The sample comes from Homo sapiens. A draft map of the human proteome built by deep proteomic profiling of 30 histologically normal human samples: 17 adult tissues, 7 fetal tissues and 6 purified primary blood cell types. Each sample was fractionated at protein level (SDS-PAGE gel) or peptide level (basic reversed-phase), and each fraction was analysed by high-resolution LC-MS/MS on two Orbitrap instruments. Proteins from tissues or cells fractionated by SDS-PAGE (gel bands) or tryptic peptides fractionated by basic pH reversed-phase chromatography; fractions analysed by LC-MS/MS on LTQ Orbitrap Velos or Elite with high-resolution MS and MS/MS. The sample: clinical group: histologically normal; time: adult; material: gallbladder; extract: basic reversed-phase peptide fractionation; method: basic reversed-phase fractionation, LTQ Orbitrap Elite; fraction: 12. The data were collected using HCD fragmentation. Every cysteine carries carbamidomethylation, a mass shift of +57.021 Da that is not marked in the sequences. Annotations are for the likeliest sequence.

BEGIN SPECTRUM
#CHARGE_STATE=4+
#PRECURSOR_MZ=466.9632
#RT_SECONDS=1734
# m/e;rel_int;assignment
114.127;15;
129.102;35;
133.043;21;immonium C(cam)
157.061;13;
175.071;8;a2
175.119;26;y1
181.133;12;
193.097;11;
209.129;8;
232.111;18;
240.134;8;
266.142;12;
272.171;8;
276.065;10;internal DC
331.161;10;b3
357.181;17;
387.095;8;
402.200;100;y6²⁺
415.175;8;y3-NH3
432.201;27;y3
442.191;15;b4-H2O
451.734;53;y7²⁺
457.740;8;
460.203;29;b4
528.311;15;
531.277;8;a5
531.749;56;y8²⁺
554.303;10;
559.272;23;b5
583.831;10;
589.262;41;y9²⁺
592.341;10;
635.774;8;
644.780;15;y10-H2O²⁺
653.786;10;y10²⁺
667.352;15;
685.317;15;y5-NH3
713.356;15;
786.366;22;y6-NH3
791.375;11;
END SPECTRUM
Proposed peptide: SDKEVEDCVTNRPCR (99%)
Mods: only the fixed ones
Molecular formula: C72H121N25O29S2
Intensity explained: 65%
Residues whose order the peaks leave open: S1-K3, T10-R12, P13-C14